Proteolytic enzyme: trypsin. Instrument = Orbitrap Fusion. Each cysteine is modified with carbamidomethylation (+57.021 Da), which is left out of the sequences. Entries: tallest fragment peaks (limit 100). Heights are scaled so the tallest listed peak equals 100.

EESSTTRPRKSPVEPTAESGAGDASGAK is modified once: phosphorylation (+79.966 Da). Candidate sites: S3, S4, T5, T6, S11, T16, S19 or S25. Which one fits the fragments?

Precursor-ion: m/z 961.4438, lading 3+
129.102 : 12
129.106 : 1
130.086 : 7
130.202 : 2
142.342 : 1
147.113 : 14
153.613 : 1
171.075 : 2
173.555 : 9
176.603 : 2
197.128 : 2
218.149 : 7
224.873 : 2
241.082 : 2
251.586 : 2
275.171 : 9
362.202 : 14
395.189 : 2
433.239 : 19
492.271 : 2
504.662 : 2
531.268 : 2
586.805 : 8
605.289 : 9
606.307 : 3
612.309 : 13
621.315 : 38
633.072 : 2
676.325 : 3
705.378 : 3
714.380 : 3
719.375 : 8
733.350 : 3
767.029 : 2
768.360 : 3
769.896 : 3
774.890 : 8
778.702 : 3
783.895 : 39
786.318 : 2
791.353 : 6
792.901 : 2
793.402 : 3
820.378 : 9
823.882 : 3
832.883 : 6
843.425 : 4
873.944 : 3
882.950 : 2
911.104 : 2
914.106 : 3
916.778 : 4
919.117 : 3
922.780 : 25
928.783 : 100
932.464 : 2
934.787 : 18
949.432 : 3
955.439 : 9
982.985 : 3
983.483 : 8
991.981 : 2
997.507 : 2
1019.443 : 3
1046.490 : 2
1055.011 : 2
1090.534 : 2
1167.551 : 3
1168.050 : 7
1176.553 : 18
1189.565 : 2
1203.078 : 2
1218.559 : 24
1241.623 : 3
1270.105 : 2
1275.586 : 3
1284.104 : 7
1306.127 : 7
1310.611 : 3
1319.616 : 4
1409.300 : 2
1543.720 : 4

b10++ at 586.805, b7 at 791.353 and y21++ at 1046.490 can be matched with the modification on S11, but not with it on T6. The ion evidence from b14++ at 832.883, y14 at 1218.559 and y17 at 1543.720 matches a modified S11 and not a modification on T16. b10++ at 586.805, b7 at 791.353 and y21++ at 1046.490 can be matched with the modification on S11, but not with it on T5. site: S11 | peptide: EESSTTRPRKS(+79.97)PVEPTAESGAGDASGAK.

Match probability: 0.95
Annotation:
129.102	y1-H2O
130.086	y1-NH3
147.113	y1
197.128	internal-PV
218.149	y2
241.082	b2-H2O
275.171	y3
362.202	y4
433.239	y5
586.805	b10++
605.289	y7
621.315	b11-H3PO4++
676.325	y8
719.375	b13-H3PO4++
733.350	y9
768.360	b13++
783.895	b14-H3PO4++
791.353	b7
820.378	y10
823.882	b14-H2O++
832.883	b14++
882.950	b16-H3PO4++
928.783	parent-H3PO4+++
955.439	parent-H2O+++
982.985	b18-H3PO4++
997.507	y21-H3PO4++
1046.490	y21++
1055.011	b20-H3PO4++
1090.534	b21-H3PO4++
1176.553	b23-H3PO4++
1218.559	y14
1241.623	b11-H3PO4
1284.104	b26-H3PO4++
1319.616	b27-H3PO4++
1543.720	y17